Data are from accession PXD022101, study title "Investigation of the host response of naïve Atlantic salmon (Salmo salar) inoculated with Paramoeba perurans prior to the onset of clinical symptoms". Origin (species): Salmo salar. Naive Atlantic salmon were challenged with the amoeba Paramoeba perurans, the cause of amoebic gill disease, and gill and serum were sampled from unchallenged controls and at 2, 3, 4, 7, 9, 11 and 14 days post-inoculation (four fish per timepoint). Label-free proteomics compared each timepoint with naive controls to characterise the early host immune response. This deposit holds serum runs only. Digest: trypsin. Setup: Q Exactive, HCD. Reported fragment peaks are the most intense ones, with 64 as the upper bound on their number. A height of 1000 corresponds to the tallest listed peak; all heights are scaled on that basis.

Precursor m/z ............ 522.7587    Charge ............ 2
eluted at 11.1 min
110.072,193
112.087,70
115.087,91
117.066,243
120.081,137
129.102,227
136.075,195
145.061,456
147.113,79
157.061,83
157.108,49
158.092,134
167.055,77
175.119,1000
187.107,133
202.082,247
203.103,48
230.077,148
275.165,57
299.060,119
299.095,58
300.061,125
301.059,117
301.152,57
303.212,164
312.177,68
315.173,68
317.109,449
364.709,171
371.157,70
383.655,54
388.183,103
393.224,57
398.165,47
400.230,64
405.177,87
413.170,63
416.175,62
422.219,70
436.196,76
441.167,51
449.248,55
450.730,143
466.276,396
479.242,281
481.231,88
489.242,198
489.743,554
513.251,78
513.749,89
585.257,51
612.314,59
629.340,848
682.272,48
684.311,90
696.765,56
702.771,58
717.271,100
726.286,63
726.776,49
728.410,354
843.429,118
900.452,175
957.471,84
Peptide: SGGDVYYKR
Reliability: secure
Molecular formula: C46H69N13O15; Calculated monoisotopic mass: 1043.5036 Da; Error: -0.7 ppm; Intensity explained: 64%; Bond coverage: 8 of 8; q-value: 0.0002; From protein: Fibrinogen gamma chain (fgg, A0A1S3RF10); Protein positions: 96-104; Protein's organism: Salmo salar; Observed mass: 1043.503 Da
Peak labels: 175.119: y1, 303.212: y2, 466.276: y3, 629.340: y4, 315.173: y4^2, 728.410: y5, 364.709: y5^2, 843.429: y6, 422.219: y6^2, 900.452: y7, 450.730: y7^2, 957.471: y8, 479.242: y8^2, 145.061: b2, 202.082: b3, 317.109: b4, 416.175: b5, 157.108: y1-H2O, 158.092: y1-NH3, 449.248: y3-NH3, 612.314: y4-NH3, 299.095: b4-H2O, 398.165: b5-H2O, 117.066: a2, 388.183: a5, 513.749: parent-H2O^2, 230.077: int GGD, 112.087: imm. R-NH3, 136.075: imm. Y